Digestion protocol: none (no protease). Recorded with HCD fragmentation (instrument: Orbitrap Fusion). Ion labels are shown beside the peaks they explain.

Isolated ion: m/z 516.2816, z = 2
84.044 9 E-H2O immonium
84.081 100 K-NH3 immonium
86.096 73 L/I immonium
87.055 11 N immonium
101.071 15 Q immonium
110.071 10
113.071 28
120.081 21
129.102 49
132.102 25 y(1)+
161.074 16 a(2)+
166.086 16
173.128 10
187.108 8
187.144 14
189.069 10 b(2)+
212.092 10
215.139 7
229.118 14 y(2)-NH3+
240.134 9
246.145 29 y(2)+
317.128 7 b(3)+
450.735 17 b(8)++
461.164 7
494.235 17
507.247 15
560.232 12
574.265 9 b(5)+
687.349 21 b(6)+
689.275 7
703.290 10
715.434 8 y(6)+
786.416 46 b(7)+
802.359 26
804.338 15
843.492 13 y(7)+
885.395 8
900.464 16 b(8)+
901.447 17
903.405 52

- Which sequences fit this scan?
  {"GMQKELVNL": 0.99}

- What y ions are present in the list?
  y1, y2, y6 and y7.

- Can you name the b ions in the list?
  b2, b3, b5, b6, b7 and b8.

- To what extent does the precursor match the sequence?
  The expected m/z is 516.2813, making the error +0.5 ppm.

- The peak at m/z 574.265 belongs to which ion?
  m/z 574.265 corresponds to b(5)+, i.e. the first 5 residues (GMQKE), charge 1+.